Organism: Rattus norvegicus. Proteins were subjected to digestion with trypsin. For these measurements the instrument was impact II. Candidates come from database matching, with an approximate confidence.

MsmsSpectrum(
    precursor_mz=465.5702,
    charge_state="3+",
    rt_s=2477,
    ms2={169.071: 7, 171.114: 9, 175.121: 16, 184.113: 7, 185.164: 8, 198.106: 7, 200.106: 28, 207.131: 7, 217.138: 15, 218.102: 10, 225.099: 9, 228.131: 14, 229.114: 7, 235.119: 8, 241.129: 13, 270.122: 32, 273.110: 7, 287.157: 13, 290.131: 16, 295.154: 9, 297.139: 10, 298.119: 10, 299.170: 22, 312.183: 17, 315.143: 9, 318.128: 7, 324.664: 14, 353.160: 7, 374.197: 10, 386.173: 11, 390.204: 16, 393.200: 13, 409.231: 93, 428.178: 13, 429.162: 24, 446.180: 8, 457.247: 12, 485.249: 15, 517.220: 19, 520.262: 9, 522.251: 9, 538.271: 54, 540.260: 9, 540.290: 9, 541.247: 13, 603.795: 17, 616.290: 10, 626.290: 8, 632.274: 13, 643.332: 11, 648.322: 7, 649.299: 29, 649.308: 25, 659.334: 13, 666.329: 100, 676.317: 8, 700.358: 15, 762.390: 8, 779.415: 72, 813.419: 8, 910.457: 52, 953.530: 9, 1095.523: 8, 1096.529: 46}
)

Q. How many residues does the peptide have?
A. 11 residues.

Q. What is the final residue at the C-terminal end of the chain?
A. That is arginine (R).

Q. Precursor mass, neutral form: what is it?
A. 1393.689 Da, which is the difference m/z − 1.00728 multiplied by 3.

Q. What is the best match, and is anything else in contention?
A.
* VAQWMIQEPHR	confident

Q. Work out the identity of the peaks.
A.
* 171.114 = b2
* 175.121 = y1
* 235.119 = int. PH
* 290.131 = int. WM-CO
* 295.154 = y2-NH3
* 299.170 = b3
* 312.183 = y2
* 315.143 = int. QW
* 318.128 = int. WM
* 324.664 = y5-H2O++
* 390.204 = y6++
* 409.231 = y3
* 485.249 = b4
* 517.220 = int. AQWM
* 520.262 = y4-H2O
* 538.271 = y4
* 540.260 = y8-NH3++
* 603.795 = y9-H2O++
* 616.290 = b5
* 648.322 = y10++
* 649.308 = y5-NH3
* 666.329 = y5
* 762.390 = y6-NH3
* 779.415 = y6
* 910.457 = y7
* 1096.529 = y8

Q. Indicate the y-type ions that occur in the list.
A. y1, y2, y3, y4, y5, y6, y7, y8 and y10.

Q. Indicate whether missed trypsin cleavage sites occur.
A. No missed sites.

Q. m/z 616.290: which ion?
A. The peak at m/z 616.290 belongs to b5, i.e. the first 5 residues (VAQWM), charge 1+.

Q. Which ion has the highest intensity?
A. Peak m/z 666.329 -> y5: the last 5 residues (QEPHR), charge 1+.